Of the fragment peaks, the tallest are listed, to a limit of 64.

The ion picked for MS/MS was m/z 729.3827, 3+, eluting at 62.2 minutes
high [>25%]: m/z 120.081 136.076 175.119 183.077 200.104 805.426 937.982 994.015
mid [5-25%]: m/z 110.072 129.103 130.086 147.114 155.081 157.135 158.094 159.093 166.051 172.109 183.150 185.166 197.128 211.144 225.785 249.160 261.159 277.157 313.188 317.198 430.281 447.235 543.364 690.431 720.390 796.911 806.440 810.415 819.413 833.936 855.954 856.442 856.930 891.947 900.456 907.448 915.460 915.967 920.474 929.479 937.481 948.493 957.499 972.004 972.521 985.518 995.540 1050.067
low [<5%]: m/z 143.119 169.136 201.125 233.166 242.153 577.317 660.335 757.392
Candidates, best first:
1. AQLYTPSVGGLSANDFIIAAR with a sodium ion in place of a proton (+21.982 Da); the site is not settled: 0.40
Identified fragments:
mz,ion
175.119,y(1)
317.198,y(3)
430.281,y(4)
543.364,y(5)
690.431,y(6)
805.426,y(16)^2
855.954,y(17)^2
937.481,y(18)^2
994.015,y(19)^2
200.104,b(2)
313.188,b(3)
158.094,y(1)-NH3
810.415,y(7)-NH3
796.911,y(16)-NH3^2
985.518,y(19)-NH3^2
183.077,b(2)-NH3
900.456,b(9)-NH3
172.109,a(2)
201.125,internal LS
233.166,internal FI-CO
242.153,internal QL
249.160,internal LY-CO
261.159,internal FI
277.157,internal LY
120.081,immonium F
136.076,immonium Y
937.982,y(18)^2 M+1

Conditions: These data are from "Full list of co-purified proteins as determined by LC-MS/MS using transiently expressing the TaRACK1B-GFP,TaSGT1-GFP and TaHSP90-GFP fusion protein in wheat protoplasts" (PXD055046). The sample derives from Triticum aestivum. Protoplasts harvested 16 h after transfection, lysed, immunoprecipitated on beads, glycine elution; SDS lysis, overnight trypsin digestion, C18 desalting; nanoLC (Easy nLC) Q Exactive LC-MS/MS, data-dependent acquisition. The digesting enzyme was trypsin. MS2 fragmentation method: HCD.